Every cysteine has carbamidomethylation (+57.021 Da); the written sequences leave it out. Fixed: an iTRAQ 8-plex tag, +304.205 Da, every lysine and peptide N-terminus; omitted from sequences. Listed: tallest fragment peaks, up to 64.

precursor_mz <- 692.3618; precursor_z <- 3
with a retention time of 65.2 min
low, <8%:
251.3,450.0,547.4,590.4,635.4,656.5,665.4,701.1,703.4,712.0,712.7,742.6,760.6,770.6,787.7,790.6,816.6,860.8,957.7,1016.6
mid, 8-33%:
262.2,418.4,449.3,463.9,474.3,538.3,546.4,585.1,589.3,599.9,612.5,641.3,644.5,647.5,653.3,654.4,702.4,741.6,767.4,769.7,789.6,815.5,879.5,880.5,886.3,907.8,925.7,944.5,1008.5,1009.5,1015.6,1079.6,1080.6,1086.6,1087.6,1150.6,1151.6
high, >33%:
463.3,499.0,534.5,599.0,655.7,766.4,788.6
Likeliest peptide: IQELHAAEILDM(ox)ESR, very high, 99%
Modified residues: oxidation on M12 | Theoretical neutral mass: 2074.0672 Da | Precursor mass error: -1.7 ppm | Explained intensity: 71% | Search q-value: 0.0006 | Precursor neutral mass: 2074.064 Da
Matched peaks: 262.2: y2, 418.4: b1, 463.3: b5^2, 499.0: b6^2, 534.5: b7^2, 538.3: y4, 546.4: b2, 547.4: b2 M+1, 599.0: b8^2, 644.5: y11^2, 647.5: a3, 653.3: y5, 654.4: y5 M+1, 655.7: b9^2, 701.1: y12^2, 712.0: b10^2, 766.4: y6, 767.4: y6 M+1, 769.7: b11^2, 788.6: b4, 789.6: b4 M+1, 879.5: y7, 880.5: y7 M+1, 907.8: b13^2, 925.7: b5, 1008.5: y8, 1009.5: y8 M+1, 1079.6: y9, 1080.6: y9 M+1, 1150.6: y10, 1151.6: y10 M+1

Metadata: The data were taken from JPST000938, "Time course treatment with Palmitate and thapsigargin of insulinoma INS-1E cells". The biological material was derived from Rattus rattus. Sample conditions: material: INS-1E insulinoma cells; strain: INS-1E. enzyme=trypsin. The mass spectrometer used was LTQ Orbitrap Velos, with CID as the fragmentation method. Fragments were measured at unit resolution, so match them within 0.5 m/z.